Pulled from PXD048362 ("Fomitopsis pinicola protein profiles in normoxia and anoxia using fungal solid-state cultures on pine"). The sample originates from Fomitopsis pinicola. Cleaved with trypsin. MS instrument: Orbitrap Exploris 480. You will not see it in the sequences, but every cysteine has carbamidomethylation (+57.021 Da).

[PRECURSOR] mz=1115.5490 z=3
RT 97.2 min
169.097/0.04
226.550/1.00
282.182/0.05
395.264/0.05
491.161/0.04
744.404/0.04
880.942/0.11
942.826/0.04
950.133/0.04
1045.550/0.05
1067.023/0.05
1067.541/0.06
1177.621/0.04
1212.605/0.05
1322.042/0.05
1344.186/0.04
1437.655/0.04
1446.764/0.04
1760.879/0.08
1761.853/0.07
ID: APLLINSCEVDPQFPPESQKIADELFGDSK
Confidence: 60%
Observed mass: 3343.625 Da
Assigned peaks:
y16: 1760.88
y16(2+): 880.94
y19(2+): 1067.02
b2: 169.10
b3: 282.18
b4: 395.26
b11: 1212.61
b16-NH3: 1761.85